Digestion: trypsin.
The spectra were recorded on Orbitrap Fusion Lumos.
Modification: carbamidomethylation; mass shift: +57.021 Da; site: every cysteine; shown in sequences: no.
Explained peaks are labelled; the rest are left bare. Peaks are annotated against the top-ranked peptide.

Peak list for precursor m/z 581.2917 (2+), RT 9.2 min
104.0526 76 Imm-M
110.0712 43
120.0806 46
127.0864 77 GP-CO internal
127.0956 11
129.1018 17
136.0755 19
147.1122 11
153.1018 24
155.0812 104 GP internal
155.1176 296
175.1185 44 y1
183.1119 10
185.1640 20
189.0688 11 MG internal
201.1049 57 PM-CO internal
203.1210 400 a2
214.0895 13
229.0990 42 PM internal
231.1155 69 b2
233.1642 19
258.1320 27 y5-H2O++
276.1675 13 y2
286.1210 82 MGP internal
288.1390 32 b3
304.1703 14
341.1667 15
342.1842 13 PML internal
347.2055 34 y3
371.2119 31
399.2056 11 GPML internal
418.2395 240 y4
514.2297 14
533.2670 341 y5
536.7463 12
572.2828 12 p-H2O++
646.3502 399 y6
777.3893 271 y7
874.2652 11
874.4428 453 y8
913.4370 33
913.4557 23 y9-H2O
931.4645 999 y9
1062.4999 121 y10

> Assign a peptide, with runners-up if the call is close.
VMGPMLDAATR (very strong, 99%)

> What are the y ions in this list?
y1, y2, y3, y4, y5, y6, y7, y8, y9 and y10.

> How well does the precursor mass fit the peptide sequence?
Theoretical m/z 581.2914; mass error +0.6 ppm.

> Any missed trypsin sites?
Count: 0.